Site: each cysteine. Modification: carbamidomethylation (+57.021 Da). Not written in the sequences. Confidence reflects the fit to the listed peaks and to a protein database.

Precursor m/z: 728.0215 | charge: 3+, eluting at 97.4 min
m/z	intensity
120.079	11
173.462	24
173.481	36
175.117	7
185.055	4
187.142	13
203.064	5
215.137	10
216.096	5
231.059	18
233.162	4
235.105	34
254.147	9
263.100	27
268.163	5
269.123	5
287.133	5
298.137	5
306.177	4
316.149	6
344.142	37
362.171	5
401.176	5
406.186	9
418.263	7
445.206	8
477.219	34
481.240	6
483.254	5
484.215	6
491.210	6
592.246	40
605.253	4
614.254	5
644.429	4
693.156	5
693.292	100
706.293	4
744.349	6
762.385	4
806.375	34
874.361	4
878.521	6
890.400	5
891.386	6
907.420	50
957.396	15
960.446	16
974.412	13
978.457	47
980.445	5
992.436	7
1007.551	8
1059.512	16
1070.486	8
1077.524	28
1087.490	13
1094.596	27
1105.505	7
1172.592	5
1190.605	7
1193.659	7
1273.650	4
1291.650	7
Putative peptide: DDLFNTNATIVATLTDACAR
Certainty: near certain, 99%
Error: +2.5 ppm; Share of listed intensity explained: 66%; Bond coverage: 16 of 19; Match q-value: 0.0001
Annotation: y1 (175.12), y3 (406.19), y4 (477.22), y5 (592.25), y6 (693.29), y7 (806.38), y8 (907.42), y9 (978.46), y10 (1077.52), y11 (1190.61), y12 (1291.65), b2 (231.06), b3 (344.14), b4 (491.21), b5 (605.25), b6 (706.29), b10 (1105.51), y8-NH3 (890.40), y8-H2O^2 (445.21), y9-H2O (960.45), y10-H2O (1059.51), y11-H2O (1172.59), y12-H2O (1273.65), b9-H2O (974.41), b10-H2O (1087.49), a2 (203.06), a3 (316.15), TI-CO internal (187.14), TI internal (215.14), NT internal (216.10), TNA-H2O internal (269.12), TNA internal (287.13), NTNA internal (401.18), imm(F) (120.08)

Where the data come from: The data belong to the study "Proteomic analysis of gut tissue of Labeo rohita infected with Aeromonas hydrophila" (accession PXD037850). Source organism: Labeo rohita. Proteomic comparison of intestine tissue of Labeo rohita (rohu) infected with Aeromonas hydrophila versus PBS-injected controls, sampled 48 hours after challenge. Label-free discovery proteomics on four pooled samples per group, with targeted SRM validation. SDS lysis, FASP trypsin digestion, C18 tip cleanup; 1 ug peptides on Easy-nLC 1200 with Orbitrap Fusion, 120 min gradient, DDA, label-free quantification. Sample conditions: material: intestine tissue; treatment: vehicle (PBS injection); time: 48 hours post infection. The digest was prepared with trypsin. The peptide ions were fragmented by HCD; the mass spectrometer was Orbitrap Fusion.